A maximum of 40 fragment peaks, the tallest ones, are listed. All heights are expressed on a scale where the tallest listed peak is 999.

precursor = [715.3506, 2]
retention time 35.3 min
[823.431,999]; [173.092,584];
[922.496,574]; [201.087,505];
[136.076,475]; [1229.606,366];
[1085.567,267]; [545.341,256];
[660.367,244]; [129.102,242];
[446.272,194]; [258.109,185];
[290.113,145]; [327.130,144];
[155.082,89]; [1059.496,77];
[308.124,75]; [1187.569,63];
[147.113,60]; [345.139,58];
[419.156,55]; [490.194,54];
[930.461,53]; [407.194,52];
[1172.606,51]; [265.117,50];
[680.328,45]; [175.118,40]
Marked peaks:
147.113  y1 +K
446.272  y4 +NGK
545.341  y5 +V
660.367  y6 +D
823.431  y7 +Y
922.496  y8 +V
1085.567  y9 +Y
1172.606  y10 +S
1229.606  y11 +G
201.087  b2 +AE
258.109  b3 +G
345.139  b4 +S
129.102  y1-H2O
327.130  b4-H2O
490.194  b5-H2O
173.092  a2
290.113  int GSY-H2O
308.124  int GSY
407.194  int GSYV
136.076  immonium Y
First choice: AEGSYVYDVNGKK 99%
Modified residues: none | Formula: C63H96N16O22 | Calculated mass: 1428.6885 Da | Mass error: -1.3 ppm | Share of listed intensity explained: 92% | Cleavages seen: 9 of 12 | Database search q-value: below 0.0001 | From protein: Viroid RNA-binding protein (Q8RVV4) | Position in protein: 42-54 | Taxon: Solanum lycopersicum | Precursor neutral mass: 1428.687 Da

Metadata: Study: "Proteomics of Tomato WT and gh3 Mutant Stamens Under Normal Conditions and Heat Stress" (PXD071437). Sampled organism(s): Solanum lycopersicum. Experimental condition: strain: Micro-Tom; material: stamens from 10 mm floral buds. Proteins were subjected to digestion with trypsin. Instrument for these spectra: Q Exactive.